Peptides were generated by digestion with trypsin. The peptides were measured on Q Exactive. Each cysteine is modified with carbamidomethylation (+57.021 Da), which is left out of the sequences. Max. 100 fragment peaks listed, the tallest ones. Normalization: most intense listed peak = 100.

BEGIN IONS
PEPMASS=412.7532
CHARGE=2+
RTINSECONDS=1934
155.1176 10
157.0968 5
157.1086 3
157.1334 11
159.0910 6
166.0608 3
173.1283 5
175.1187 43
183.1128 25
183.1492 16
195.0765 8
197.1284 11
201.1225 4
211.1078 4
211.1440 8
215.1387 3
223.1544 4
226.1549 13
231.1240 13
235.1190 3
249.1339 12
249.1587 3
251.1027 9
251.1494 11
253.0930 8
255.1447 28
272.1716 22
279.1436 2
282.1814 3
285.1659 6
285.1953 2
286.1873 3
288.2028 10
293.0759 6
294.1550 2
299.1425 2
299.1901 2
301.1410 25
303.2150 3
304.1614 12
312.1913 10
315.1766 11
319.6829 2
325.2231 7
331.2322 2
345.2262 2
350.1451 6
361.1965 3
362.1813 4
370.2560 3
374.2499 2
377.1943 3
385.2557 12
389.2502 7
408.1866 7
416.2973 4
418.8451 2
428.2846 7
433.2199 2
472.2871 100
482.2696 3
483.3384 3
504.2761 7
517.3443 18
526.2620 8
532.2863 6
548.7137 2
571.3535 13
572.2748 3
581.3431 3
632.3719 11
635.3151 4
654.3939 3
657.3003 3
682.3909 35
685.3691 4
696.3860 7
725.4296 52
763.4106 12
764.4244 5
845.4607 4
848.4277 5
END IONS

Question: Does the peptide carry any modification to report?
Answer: No modifications to list.

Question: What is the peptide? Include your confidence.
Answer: VPDPKIR
Certainty: 90%
Runners-up: LPTPQLR - 5%
Another sequence also explains some of the peaks.

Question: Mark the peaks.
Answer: 175.1187 is y1 +R | 288.2028 is y2 +I | 416.2973 is y3 +K | 725.4296 is y6 +PDP | 197.1284 is b2 +VP | 157.1086 is y1-18 | 632.3719 is b6-18

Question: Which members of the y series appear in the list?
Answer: y1, y2, y3 and y6.

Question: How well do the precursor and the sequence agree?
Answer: The deviation from the calculated m/z of 412.7531 is +0.3 ppm.

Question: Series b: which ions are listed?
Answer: b2.